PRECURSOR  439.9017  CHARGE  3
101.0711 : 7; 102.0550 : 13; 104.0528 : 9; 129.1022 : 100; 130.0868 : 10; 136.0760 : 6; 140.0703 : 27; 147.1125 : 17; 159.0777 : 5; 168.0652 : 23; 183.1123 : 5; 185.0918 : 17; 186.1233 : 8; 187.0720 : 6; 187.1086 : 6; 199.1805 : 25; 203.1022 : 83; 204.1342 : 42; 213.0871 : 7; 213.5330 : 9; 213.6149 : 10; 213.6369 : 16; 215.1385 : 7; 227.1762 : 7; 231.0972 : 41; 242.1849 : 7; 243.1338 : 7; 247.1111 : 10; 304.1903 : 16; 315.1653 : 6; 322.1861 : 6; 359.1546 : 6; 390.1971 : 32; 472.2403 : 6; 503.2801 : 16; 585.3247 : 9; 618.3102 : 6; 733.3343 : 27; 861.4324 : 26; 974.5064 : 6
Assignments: y1 (147.1125); y2 (204.1342); y4 (390.1971); y5 (503.2801); y6 (618.3102); y7 (733.3343); y8 (861.4324); y9 (974.5064); b2 (231.0972); y1-H2O (129.1022); y1-NH3 (130.0868); y2-H2O (186.1233); y2-NH3 (187.1086); y3-H2O (315.1653); b2-H2O (213.0871); a2 (203.1022); internal GE-CO (159.0777); internal GE (187.0720); internal LL-CO (199.1805); internal EL-CO (215.1385); internal LL (227.1762); internal LK (242.1849); internal EL (243.1338); internal KDD (359.1546); internal LKDD (472.2403); imm(E) (102.0550)
Peptide: TELLKDDIGEGK
Match confidence: 99%
Formula: C56H96N14O22; Matched intensity: 75%; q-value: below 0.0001; Protein's organism: Callithrix jacchus; Measured neutral mass: 1316.683 Da; Residues the ladder does not order: T1-E2, G9-E10

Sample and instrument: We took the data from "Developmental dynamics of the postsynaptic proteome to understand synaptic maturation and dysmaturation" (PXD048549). Species in the dataset: Callithrix jacchus and Mus musculus. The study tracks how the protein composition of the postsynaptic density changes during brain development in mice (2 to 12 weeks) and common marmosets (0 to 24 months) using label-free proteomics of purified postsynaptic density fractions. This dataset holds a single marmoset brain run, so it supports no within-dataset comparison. The sample: health: normal; time: adult; extract: postsynaptic density fraction. Enzyme used for proteolysis: trypsin. Acquisition: HCD on Q Exactive HF-X.